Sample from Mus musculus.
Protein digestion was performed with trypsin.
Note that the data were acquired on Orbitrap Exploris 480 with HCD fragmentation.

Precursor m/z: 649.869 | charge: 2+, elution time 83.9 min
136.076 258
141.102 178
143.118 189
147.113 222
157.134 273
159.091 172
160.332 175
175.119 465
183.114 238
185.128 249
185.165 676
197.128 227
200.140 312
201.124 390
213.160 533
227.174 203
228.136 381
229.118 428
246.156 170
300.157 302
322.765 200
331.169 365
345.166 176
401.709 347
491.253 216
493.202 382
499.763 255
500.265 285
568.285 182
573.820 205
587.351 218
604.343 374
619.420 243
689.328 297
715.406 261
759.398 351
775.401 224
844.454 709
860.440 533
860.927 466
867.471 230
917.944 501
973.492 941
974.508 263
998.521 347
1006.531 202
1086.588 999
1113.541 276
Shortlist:
  VLLEEQLEVAR, 99%
Chemical formula: C57H99N15O19
Calculated monoisotopic mass: 1297.7242 Da
Share of listed intensity explained: 33%
Cleavages seen: 7 of 10
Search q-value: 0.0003
Species: Mus musculus
Observed mass: 1297.723 Da
Residues whose order the peaks leave open: V1-L2, L7-V9
Fragment matches:
136.076 258 none
141.102 178 none
143.118 189 none
147.113 222 none
157.134 273 none
159.091 172 none
160.332 175 none
175.119 465 y1
183.114 238 none
185.128 249 none
185.165 676 a2
197.128 227 none
200.140 312 none
201.124 390 none
213.160 533 b2
227.174 203 none
228.136 381 none
229.118 428 none
246.156 170 y2
300.157 302 internal-EVA
322.765 200 none
331.169 365 none
345.166 176 none
401.709 347 none
491.253 216 none
493.202 382 none
499.763 255 none
500.265 285 none
568.285 182 none
573.820 205 none
587.351 218 y5
604.343 374 none
619.420 243 none
689.328 297 none
715.406 261 y6
759.398 351 none
775.401 224 none
844.454 709 y7
860.440 533 none
860.927 466 none
867.471 230 none
917.944 501 none
973.492 941 y8
974.508 263 none
998.521 347 none
1006.531 202 none
1086.588 999 y9
1113.541 276 none